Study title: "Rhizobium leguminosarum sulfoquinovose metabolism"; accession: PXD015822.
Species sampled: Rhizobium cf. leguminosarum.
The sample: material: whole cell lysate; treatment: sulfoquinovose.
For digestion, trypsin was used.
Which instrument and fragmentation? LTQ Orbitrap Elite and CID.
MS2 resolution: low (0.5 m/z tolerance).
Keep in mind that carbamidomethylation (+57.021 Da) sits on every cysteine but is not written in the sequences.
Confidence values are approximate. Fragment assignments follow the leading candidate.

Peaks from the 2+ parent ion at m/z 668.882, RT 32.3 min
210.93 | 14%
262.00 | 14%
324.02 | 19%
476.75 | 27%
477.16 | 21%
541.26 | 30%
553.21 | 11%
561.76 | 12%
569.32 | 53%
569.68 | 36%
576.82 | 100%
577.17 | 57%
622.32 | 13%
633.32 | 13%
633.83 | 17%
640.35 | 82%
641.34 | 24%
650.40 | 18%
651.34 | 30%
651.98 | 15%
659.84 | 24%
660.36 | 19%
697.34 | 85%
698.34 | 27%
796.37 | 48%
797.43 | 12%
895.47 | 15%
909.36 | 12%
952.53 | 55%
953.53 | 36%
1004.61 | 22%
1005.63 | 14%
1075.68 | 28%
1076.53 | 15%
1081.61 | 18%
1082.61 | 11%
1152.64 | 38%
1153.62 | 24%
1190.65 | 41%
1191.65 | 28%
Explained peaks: 262.00 [y2+], 476.75 [y9++], 541.26 [b6+], 576.82 [y11++], 622.32 [y6-H2O+], 633.83 [y12++], 640.35 [y6+], 641.34 [y6+ isotope], 659.84 [parent-H2O++], 697.34 [b7+], 698.34 [b7+ isotope], 796.37 [y7+], 797.43 [y7+ isotope], 895.47 [y8+], 952.53 [y9+], 953.53 [y9+ isotope], 1004.61 [b10+], 1005.63 [b10+ isotope], 1075.68 [b11+], 1076.53 [b11+ isotope], 1081.61 [y10+], 1082.61 [y10+ isotope], 1152.64 [y11+], 1153.62 [y11+ isotope], 1190.65 [b12+], 1191.65 [b12+ isotope]
Top hit: AIAEGVRPPLADK (99%)
Modifications: none
Elemental formula: C59H101N17O18
Theoretical neutral mass: 1335.7510 Da
Intensity explained: 72%
Protein: Triosephosphate isomerase (tpiA, A0A8I2KF13)